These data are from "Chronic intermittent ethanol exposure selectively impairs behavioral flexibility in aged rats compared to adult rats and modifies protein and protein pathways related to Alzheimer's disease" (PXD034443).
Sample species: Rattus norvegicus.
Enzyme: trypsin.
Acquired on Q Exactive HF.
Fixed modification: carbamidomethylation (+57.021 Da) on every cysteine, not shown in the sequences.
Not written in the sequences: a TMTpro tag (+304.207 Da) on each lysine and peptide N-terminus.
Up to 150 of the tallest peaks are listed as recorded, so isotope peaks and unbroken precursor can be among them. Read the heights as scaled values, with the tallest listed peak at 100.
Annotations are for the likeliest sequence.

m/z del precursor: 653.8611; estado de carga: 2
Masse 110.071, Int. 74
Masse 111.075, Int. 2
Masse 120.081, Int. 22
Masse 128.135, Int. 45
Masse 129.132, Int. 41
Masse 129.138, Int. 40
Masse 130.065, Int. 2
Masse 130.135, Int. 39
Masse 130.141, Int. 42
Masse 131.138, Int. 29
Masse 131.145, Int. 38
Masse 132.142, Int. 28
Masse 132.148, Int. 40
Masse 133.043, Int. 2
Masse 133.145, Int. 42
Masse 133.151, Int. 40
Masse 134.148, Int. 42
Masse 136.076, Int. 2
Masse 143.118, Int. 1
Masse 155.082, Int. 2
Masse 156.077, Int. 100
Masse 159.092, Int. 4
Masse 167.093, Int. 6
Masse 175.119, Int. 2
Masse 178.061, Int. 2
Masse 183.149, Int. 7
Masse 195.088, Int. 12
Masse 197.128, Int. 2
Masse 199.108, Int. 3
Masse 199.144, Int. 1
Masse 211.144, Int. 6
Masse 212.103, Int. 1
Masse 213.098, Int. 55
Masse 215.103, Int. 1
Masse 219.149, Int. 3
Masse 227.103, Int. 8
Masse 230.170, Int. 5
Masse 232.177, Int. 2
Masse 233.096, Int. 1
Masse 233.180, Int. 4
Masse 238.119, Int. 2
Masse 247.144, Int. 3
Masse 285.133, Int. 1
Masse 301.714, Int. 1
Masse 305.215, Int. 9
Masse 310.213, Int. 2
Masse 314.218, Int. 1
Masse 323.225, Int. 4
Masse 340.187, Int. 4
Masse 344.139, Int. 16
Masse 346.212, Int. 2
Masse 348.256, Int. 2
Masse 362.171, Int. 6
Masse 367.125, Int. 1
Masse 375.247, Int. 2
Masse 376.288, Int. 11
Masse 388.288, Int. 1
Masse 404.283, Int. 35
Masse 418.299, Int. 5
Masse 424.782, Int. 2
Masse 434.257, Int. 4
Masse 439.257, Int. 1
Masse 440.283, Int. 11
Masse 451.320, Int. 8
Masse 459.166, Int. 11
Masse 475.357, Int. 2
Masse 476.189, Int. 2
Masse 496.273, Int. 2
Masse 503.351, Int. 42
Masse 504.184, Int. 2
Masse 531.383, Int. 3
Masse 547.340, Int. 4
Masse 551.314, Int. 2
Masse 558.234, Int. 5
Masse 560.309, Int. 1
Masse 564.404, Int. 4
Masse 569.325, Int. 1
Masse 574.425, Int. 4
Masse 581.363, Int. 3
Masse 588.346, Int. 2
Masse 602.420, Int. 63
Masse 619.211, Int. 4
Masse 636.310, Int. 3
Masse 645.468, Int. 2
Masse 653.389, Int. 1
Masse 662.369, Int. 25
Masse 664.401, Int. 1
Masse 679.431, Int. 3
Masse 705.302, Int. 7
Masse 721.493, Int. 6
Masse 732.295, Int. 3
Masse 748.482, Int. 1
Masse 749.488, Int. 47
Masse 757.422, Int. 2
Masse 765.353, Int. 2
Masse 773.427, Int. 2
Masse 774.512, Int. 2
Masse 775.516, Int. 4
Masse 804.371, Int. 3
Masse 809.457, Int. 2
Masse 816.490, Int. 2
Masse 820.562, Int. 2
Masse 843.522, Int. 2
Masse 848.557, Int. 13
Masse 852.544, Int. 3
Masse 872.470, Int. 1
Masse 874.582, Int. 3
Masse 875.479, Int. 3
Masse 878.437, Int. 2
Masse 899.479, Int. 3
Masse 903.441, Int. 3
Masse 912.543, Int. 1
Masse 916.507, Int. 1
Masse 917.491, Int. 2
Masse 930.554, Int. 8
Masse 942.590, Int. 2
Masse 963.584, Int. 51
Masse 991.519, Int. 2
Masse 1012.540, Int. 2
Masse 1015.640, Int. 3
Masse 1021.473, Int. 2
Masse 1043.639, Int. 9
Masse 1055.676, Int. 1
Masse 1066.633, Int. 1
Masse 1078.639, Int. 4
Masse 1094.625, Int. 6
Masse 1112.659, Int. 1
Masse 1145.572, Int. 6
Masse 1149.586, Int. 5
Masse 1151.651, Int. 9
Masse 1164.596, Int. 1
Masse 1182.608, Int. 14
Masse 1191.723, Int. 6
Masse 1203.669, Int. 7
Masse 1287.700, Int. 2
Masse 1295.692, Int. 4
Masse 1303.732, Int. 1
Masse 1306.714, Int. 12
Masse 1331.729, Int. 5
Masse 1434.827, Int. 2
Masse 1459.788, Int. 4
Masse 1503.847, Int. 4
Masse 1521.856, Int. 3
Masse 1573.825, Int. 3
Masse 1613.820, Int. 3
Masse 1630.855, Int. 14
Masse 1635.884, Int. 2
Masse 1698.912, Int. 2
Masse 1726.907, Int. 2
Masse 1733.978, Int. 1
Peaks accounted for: 156.077 = y1+ +H | 213.098 = y2+ +G | 344.139 = y3+ +M | 459.166 = y4+ +D | 558.234 = y5+ +V | 705.302 = y6+ +F | 804.371 = y7+ +V | 903.441 = y8+ +V | 404.283 = b1+ +V | 503.351 = b2+ +V | 602.420 = b3+ +V | 749.488 = b4+ +F | 848.557 = b5+ +V | 963.584 = b6+ +D | 1094.625 = b7+ +M | 1151.651 = b8+ +G | 195.088 = y2-H2O+ | 376.288 = a1+ | 475.357 = a2+ | 574.425 = a3+ | 721.493 = a4+ | 820.562 = a5+ | 1066.633 = a7+ | 1306.714 = precursor+ | 199.144 = int. VV | 215.103 = int. VD | 219.149 = int. VF-CO | 247.144 = int. VF | 346.212 = int. VVF | 362.171 = int. FVD | 110.071 = immonium H | 120.081 = immonium F | 305.215 = tag ion | 128.135 = reporter | 129.132 = reporter | 129.138 = reporter | 130.135 = reporter | 130.141 = reporter | 131.138 = reporter | 131.145 = reporter | 132.142 = reporter | 132.148 = reporter | 133.145 = reporter | 133.151 = reporter | 134.148 = reporter | 111.075 = immonium H iso1
Proposed sequence: VVVFVDMGH (prob. 0.99)
Chemical formula: C54[13C]7H96N12[15N]2O15S | Monoisotopic mass: 1305.7076 Da | Share of listed intensity explained: 76% | Backbone bonds with an ion: 8 of 8 | Protein: Heat shock protein 105 kDa (Hsph1, Q66HA8) | Position in protein: 197-205 | Protein's organism: Rattus norvegicus | Residues the ladder does not order: none